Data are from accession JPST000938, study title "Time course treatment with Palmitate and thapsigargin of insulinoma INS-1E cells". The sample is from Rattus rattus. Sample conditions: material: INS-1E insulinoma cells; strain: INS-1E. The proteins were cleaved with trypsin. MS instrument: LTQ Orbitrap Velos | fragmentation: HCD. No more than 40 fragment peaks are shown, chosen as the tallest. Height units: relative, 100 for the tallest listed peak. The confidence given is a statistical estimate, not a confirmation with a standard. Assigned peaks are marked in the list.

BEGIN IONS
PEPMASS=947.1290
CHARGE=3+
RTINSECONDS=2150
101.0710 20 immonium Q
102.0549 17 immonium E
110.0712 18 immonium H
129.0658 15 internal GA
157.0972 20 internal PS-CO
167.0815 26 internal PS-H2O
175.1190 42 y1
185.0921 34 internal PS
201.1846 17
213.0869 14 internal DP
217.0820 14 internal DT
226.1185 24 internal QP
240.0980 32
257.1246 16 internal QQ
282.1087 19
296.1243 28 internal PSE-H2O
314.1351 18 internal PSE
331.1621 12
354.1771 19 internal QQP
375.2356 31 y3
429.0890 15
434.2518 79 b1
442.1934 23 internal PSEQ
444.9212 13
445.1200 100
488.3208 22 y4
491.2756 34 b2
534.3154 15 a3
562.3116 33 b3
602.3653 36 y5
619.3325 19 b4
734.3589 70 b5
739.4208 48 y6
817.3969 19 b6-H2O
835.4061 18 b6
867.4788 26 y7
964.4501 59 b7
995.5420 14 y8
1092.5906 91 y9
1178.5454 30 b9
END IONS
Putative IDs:
* (+304.21)-EGAGDTEVDPSEQQPQQHNLSLR (high)
Modifications: an iTRAQ 8-plex tag on the N-terminus; Explained intensity: 83%; Cleavages seen: 16 of 22; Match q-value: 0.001; Measured neutral mass: 2838.365 Da